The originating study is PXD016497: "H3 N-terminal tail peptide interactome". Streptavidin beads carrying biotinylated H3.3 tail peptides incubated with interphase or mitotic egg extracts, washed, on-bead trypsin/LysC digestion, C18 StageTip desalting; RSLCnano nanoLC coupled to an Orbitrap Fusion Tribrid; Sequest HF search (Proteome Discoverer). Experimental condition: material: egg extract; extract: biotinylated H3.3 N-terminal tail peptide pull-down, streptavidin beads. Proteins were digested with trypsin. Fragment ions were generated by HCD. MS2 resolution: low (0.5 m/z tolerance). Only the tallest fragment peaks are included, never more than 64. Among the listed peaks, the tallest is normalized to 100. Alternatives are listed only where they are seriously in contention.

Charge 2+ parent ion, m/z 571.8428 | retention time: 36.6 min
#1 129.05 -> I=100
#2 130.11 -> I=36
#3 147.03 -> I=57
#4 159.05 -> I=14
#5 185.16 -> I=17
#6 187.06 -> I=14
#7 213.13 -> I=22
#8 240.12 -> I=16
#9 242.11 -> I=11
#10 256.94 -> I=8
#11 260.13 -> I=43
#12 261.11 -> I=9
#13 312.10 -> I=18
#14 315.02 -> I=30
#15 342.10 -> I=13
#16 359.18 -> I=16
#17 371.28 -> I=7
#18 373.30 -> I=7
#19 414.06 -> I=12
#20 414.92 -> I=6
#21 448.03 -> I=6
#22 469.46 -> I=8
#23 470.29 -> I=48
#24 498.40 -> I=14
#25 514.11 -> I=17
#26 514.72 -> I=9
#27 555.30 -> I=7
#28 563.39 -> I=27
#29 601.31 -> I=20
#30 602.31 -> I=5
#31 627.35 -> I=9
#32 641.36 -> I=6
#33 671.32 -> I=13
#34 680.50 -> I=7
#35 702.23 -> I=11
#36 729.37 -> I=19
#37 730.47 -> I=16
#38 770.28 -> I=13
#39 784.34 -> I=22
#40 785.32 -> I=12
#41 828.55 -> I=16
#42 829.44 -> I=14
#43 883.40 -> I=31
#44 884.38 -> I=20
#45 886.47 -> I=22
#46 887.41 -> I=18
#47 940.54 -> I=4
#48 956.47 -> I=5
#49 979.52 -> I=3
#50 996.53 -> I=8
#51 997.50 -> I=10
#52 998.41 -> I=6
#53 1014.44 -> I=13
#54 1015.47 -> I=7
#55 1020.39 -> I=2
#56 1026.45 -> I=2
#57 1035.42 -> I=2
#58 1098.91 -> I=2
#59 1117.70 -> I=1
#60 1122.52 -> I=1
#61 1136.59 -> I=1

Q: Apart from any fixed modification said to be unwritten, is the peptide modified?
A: None to report.

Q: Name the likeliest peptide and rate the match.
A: DAQVKEIVLK, probability 99%

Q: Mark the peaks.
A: 147.03 -> y1; 260.13 -> y2; 359.18 -> y3; 601.31 -> y5; 729.37 -> y6; 828.55 -> y7; 956.47 -> y8; 514.72 -> y9²⁺; 187.06 -> b2; 315.02 -> b3; 414.06 -> b4; 671.32 -> b6; 784.34 -> b7; 883.40 -> b8; 996.53 -> b9; 129.05 -> y1-H2O; 242.11 -> y2-H2O; 342.10 -> y3-NH3; 979.52 -> b9-NH3; 159.05 -> a2; 602.31 -> y5 isotope; 785.32 -> b7 isotope; 884.38 -> b8 isotope

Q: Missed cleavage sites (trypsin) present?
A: Yes; the enzyme missed 1, after K5.

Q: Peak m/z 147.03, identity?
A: At m/z 147.03 the ion is y1, which denotes the last residue (K), charge 1+.